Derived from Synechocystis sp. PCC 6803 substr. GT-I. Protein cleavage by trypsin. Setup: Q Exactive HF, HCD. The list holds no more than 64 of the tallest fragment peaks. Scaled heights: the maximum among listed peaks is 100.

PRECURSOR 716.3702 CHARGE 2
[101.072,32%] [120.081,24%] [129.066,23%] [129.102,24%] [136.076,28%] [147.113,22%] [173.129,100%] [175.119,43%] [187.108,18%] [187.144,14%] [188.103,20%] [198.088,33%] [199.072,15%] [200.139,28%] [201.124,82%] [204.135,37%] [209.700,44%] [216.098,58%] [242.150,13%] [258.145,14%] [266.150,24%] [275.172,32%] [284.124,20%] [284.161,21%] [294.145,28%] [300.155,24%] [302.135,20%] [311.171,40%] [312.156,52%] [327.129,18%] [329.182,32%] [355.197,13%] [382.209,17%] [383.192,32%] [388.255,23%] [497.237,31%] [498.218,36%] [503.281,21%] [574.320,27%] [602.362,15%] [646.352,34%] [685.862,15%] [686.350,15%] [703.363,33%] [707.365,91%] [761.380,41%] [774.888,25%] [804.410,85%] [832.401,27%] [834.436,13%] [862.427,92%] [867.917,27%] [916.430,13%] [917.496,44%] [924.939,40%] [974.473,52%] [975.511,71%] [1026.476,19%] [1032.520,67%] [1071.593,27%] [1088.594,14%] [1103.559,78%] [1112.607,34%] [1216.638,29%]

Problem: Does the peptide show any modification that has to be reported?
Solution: Yes. Modification(s): deamidation on N5.

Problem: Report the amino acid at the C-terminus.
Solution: K (lysine).

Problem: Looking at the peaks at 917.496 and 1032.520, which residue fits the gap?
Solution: Measured gap 115.024 versus residue mass 115.027: a match to asparagine (N) with deamidation.

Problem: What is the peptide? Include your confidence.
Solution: QSIAN[Deamidated]LTEADLAGK
Certainty: confident, 99%
Could also be: none in contention

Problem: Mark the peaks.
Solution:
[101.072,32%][a1] [120.081,24%][none] [129.066,23%][internal-AG] [129.102,24%][y1-H2O] [136.076,28%][none] [147.113,22%][y1] [173.129,100%][internal-SI-CO] [175.119,43%][none] [187.108,18%][y2-NH3] [187.144,14%][none] [188.103,20%][a2] [198.088,33%][b2-H2O] [199.072,15%][b2-NH3] [200.139,28%][none] [201.124,82%][internal-SI] [204.135,37%][y2] [209.700,44%][none] [216.098,58%][b2] [242.150,13%][internal-LAG] [258.145,14%][y3-NH3] [266.150,24%][none] [275.172,32%][y3] [284.124,20%][internal-TEA-H2O] [284.161,21%][none] [294.145,28%][none] [300.155,24%][internal-IAN[Deamidated]] [302.135,20%][internal-TEA] [311.171,40%][b3-H2O] [312.156,52%][b3-NH3] [327.129,18%][none] [329.182,32%][b3] [355.197,13%][none] [382.209,17%][b4-H2O] [383.192,32%][b4-NH3] [388.255,23%][y4] [497.237,31%][b5-H2O] [498.218,36%][b5-NH3] [503.281,21%][y5] [574.320,27%][y6] [602.362,15%][none] [646.352,34%][none] [685.862,15%][none] [686.350,15%][none] [703.363,33%][y7] [707.365,91%][prec-H2O 2+] [761.380,41%][none] [774.888,25%][none] [804.410,85%][y8] [832.401,27%][none] [834.436,13%][none] [862.427,92%][none] [867.917,27%][none] [916.430,13%][none] [917.496,44%][y9] [924.939,40%][none] [974.473,52%][none] [975.511,71%][none] [1026.476,19%][b10-H2O] [1032.520,67%][y10] [1071.593,27%][none] [1088.594,14%][none] [1103.559,78%][y11] [1112.607,34%][none] [1216.638,29%][y12]

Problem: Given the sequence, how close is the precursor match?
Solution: The calculated value is m/z 716.3699, and the resulting error is +0.4 ppm.

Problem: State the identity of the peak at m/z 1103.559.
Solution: The ion observed at m/z 1103.559 is y11. It represents the last 11 residues (ANLTEADLAGK), charge 1+.

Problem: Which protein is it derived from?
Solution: Phosphoglycerate kinase (pgk, P74421), residues 5 to 18.

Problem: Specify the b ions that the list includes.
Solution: b2 and b3.